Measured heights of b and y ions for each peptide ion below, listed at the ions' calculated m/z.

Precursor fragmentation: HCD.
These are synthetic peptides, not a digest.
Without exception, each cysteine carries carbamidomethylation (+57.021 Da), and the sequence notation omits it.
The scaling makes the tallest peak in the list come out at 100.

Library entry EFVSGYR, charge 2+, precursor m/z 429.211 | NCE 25
175.119 19 y1+
241.622 1 y4++
277.118 11 b2+
291.156 5 y5++
338.182 4 y2+
376.187 1 b3+
395.204 28 y3+
482.236 100 y4+
581.304 40 y5+
728.373 2 y6+

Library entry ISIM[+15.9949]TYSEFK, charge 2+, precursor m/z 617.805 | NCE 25
147.113 11 y1+
201.123 45 b2+
294.181 28 y2+
314.207 8 b3+
423.224 5 y3+
461.205 12 y7++
461.243 12 b4+
510.256 20 y4+
517.747 100 y8++
561.263 21 y9++
562.291 2 b5+
673.319 21 y5+
725.354 1 b6+
774.367 63 y6+
812.386 1 b7+
921.402 83 y7+
941.428 2 b8+
1034.486 38 y8+
1088.497 1 b9+
1121.518 63 y9+

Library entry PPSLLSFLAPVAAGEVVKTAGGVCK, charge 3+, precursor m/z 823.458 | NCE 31
147.113 18 y1+
195.113 4 b2+
282.145 9 b3+
307.143 38 y2+
395.229 21 b4+
406.212 4 y3+
410.721 8 y8++
460.255 7 y9++
463.233 8 y4+
508.313 26 b5+
509.789 14 y10++
520.255 17 y5+
574.311 5 y11++
591.292 18 y6+
595.345 13 b6+
602.821 22 y12++
638.340 24 y13++
673.858 21 y14++
692.340 44 y7+
723.393 7 y15++
742.413 17 b7+
771.919 52 y16++
807.438 24 y17++
820.435 44 y8+
855.497 32 b8+
863.980 12 y18++
919.503 42 y9+
926.535 100 b9+
939.540 5 b19++
981.030 17 y20++
1018.571 22 y10+
1023.587 5 b10+
1037.572 13 y21++
1081.615 14 b23++
1122.656 20 b11+
1137.630 5 y23++
1147.614 12 y11+
1193.693 11 b12+
1204.635 29 y12+
1275.673 18 y13+
1346.710 13 y14+
1445.778 5 y15+
1450.794 8 b15+
1542.831 14 y16+
1549.862 6 b16+